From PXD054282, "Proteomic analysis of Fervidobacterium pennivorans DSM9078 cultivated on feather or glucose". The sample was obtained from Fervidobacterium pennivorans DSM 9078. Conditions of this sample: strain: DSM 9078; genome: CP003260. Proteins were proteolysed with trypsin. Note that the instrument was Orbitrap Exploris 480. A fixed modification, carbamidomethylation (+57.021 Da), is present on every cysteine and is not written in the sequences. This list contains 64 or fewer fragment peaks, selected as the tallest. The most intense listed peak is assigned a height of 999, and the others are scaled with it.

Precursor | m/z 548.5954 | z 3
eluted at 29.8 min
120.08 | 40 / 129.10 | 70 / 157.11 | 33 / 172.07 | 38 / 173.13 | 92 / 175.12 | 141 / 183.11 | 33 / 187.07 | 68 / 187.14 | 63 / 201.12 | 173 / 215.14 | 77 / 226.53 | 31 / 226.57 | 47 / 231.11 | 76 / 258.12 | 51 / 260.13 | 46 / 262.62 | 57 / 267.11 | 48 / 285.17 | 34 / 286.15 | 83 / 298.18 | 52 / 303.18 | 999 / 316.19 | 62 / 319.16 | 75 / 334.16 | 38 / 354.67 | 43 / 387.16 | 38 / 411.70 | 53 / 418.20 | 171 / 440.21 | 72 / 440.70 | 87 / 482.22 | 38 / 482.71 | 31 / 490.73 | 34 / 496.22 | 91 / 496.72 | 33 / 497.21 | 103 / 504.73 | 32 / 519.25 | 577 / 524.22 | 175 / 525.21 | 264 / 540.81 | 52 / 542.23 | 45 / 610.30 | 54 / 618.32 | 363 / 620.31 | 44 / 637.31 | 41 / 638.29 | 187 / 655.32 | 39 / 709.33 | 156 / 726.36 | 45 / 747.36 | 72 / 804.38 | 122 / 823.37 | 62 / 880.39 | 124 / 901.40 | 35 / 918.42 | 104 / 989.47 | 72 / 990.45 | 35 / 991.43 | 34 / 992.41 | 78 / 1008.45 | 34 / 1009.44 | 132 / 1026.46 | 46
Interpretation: QFEHLANGEVTDQR
Certainty: confident
Modified residues: none; Share of listed intensity explained: 83%; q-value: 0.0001; From protein: Lysine--tRNA ligase (lysS, H9UDF1); Protein positions: 40-53; Measured neutral mass: 1642.764 Da
Assigned peaks:
120.08 | 40 [F immonium] / 129.10 | 70 [none] / 157.11 | 33 [y1-H2O+] / 172.07 | 38 [int(NG)] / 173.13 | 92 [int(VT-CO)] / 175.12 | 141 [y1+] / 183.11 | 33 [int(VT-H2O)] / 187.07 | 68 [int(GE)] / 187.14 | 63 [none] / 201.12 | 173 [int(VT)] / 215.14 | 77 [none] / 226.53 | 31 [none] / 226.57 | 47 [none] / 231.11 | 76 [none] / 258.12 | 51 [b2-H2O+] / 260.13 | 46 [y4++] / 262.62 | 57 [b4-H2O++] / 267.11 | 48 [int(EH)] / 285.17 | 34 [y2-H2O+] / 286.15 | 83 [y2-NH3+] / 298.18 | 52 [none] / 303.18 | 999 [y2+] / 316.19 | 62 [none] / 319.16 | 75 [b5-H2O++] / 334.16 | 38 [none] / 354.67 | 43 [b6-H2O++] / 387.16 | 38 [b3-H2O+] / 411.70 | 53 [b7-H2O++] / 418.20 | 171 [y3+] / 440.21 | 72 [b8-H2O++] / 440.70 | 87 [b8-NH3++] / 482.22 | 38 [none] / 482.71 | 31 [none] / 490.73 | 34 [none] / 496.22 | 91 [none] / 496.72 | 33 [none] / 497.21 | 103 [none] / 504.73 | 32 [b9-H2O++] / 519.25 | 577 [y4+] / 524.22 | 175 [b4-H2O+] / 525.21 | 264 [b4-NH3+] / 540.81 | 52 [none] / 542.23 | 45 [b4+] / 610.30 | 54 [none] / 618.32 | 363 [y5+] / 620.31 | 44 [y11++] / 637.31 | 41 [b5-H2O+] / 638.29 | 187 [b5-NH3+] / 655.32 | 39 [b5+] / 709.33 | 156 [b6-NH3+] / 726.36 | 45 [b6+] / 747.36 | 72 [y6+] / 804.38 | 122 [y7+] / 823.37 | 62 [b7-NH3+] / 880.39 | 124 [b8-NH3+] / 901.40 | 35 [y8-NH3+] / 918.42 | 104 [y8+] / 989.47 | 72 [y9+] / 990.45 | 35 [none] / 991.43 | 34 [none] / 992.41 | 78 [none] / 1008.45 | 34 [b9-H2O+] / 1009.44 | 132 [b9-NH3+] / 1026.46 | 46 [b9+]